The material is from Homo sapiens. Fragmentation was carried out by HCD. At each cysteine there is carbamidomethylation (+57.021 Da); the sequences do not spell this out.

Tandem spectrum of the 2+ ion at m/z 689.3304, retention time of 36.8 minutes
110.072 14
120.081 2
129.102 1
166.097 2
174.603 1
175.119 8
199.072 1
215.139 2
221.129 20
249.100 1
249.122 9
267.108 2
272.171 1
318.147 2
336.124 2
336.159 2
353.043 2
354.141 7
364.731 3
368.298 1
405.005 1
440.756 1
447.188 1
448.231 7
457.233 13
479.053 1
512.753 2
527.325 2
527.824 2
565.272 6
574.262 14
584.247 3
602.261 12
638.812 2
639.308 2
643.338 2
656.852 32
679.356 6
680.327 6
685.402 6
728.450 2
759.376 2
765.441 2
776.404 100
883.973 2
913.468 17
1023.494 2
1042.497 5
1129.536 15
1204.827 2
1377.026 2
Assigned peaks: {"y1 +R": 175.119, "y5": 679.356, "y6 +P": 776.404, "y7 +H": 913.468, "y7(2+)": 457.233, "y8 +E": 1042.497, "y9 +S": 1129.536, "y9(2+)": 565.272, "y10(2+) +F": 638.812, "b2 +TF": 249.122, "b3 +S": 336.159, "b5 +EH": 602.261, "y6-NH3": 759.376, "y8-H2O(2+)": 512.753, "b3-H2O": 318.147, "b4-H2O": 447.188, "b5-H2O": 584.247, "a2": 221.129, "a5": 574.262, "prec-H2O(2+)": 680.327, "internal EH-H2O": 249.100, "internal EH": 267.108, "internal SEH": 354.141, "imm H": 110.072, "imm F": 120.081, "y10(2+) M+1": 639.308}
Candidate: TFSEHPYNNLR (very high, 99%)
Modifications: none; Molecular formula: C61H88N18O19; Mass error: -0.8 ppm; Bond coverage: 7 of 10; Precursor neutral mass: 1376.646 Da